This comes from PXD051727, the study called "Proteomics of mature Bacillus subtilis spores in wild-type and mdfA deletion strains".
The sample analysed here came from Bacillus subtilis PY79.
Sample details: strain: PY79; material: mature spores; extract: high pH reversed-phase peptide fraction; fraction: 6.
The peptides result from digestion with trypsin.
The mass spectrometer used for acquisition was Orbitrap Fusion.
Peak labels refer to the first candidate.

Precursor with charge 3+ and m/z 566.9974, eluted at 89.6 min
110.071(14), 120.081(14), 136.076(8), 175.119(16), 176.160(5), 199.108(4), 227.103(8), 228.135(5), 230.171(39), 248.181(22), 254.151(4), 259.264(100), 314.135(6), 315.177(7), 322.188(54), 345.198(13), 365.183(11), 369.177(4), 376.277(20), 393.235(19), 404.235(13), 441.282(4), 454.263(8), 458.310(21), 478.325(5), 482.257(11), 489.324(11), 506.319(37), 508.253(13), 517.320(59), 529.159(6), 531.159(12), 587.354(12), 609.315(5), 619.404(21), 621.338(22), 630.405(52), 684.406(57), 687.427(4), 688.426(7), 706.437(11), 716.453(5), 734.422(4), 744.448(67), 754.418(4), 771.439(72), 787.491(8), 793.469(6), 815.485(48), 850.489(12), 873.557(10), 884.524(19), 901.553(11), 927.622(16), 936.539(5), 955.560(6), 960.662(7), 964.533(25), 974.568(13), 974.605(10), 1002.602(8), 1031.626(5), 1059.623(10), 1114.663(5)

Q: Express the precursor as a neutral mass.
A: From (m/z − 1.00728) × 3 we get 1697.970 Da.

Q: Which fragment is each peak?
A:
175.119: y1 +R
458.310: y4 +LGL
587.354: y5 +E
684.406: y6 +P
771.439: y7 +S
884.524: y8 +I
955.560: y9 +A
404.235: b2 +(tmt)-SS
517.320: b3 +L
630.405: b4 +L
744.448: b5 +N
815.485: b6 +A
441.282: y4-NH3
754.418: y7-NH3
489.324: a3
716.453: a5
787.491: a6
199.108: int. PE-CO
227.103: int. PE
228.135: int. LN
314.135: int. SPE
230.171: whole tag

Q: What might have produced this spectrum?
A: (tmt)-SSLLNAISPELGLR, probability 0.90

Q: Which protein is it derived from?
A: Small ribosomal subunit biogenesis GTPase RsgA (rsgA, O34530), residues 178 to 191.

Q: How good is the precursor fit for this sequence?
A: The theoretical value, m/z 567.0032, yields a relative error of -10.3 ppm.

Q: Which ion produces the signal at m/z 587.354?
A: m/z 587.354 is due to y5, that is, the last 5 residues (ELGLR), charge 1+.

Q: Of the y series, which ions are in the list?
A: y1, y4, y5, y6, y7, y8 and y9.